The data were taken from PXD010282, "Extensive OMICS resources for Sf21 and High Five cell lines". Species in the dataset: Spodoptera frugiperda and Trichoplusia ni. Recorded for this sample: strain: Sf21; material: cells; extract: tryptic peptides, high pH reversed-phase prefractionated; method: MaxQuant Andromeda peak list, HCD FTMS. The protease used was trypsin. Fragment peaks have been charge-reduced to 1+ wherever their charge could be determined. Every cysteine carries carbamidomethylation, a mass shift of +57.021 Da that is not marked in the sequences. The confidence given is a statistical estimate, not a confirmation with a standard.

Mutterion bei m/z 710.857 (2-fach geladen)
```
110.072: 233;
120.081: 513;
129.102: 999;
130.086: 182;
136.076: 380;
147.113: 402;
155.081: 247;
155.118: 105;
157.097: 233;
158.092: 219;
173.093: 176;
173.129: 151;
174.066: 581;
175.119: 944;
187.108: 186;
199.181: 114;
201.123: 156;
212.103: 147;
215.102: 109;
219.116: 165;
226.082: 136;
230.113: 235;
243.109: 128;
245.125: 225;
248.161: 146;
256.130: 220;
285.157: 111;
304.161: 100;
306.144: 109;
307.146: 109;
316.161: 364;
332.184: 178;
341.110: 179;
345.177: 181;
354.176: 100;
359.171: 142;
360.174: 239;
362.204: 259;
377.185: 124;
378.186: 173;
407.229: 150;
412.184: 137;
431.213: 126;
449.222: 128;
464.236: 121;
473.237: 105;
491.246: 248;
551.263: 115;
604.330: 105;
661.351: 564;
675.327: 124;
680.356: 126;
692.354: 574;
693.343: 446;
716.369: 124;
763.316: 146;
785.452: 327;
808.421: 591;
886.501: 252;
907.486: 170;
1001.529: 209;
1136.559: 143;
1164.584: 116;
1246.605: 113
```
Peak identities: imm(F) (120.081) | a2 (129.102) | y1-17 (130.086) | y1 (147.113) | b2 (157.097) | y2 (248.161) | b3 (285.157) | y3-17 (345.177) | y3 (362.204) | y4-18 (473.237) | y4 (491.246) | y5 (604.330) | y6 (661.351) | y7 (808.421) | y8 (907.486) | y10 (1136.559) | y11-18 (1246.605)
First choice: GVQNDVFGLENTK 99%
PTMs: none | Chemical formula: C61H97N17O22 | Share of listed intensity explained: 34% | Cleavages seen: 10 of 12 | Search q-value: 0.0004 | Measured neutral mass: 1419.699 Da | Residues whose order the peaks leave open: G1-V2, N4-D5